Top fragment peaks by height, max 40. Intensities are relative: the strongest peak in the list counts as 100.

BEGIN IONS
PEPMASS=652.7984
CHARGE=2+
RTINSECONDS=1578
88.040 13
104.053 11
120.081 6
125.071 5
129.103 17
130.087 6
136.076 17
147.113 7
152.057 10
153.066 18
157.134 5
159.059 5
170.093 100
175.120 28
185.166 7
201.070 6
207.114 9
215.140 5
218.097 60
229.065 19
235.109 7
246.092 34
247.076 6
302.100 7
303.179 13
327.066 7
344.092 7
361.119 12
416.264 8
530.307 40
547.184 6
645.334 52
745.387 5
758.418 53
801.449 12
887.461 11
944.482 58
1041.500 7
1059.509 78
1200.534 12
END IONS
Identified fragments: y1 = 175.120 | y2 = 303.179 | y3 = 416.264 | y4 = 530.307 | y5 = 645.334 | y6 = 758.418 | y7 = 887.461 | y8 = 944.482 | y9 = 1059.509 | b2 = 246.092 | b3 = 361.119 | b5 = 547.184 | y9-H2O = 1041.500 | b2-NH3 = 229.065 | b3-NH3 = 344.092 | a2 = 218.097 | int(MD) = 247.076 | int(DGE) = 302.100 | immonium D = 88.040 | immonium M = 104.053
Candidate sequences:
#1 NMDGEIDNLQR | 99%
Mods: none
Theoretical neutral mass: 1303.5827 Da
Mass error: -0.3 ppm
Matched intensity: 66%
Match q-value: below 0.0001
Neutral mass: 1303.582 Da
Residues whose order the peaks leave open: N1-M2

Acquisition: Sample conditions: organism: mouse cecal microbiota; treatment: 100% U-13C glucose labelling; medium: deoxygenated M9 medium with 0.3 g/L sodium thioglycolate; setting: anaerobic incubation. Protein digestion was performed with trypsin. Instrument: Orbitrap Fusion Lumos, HCD.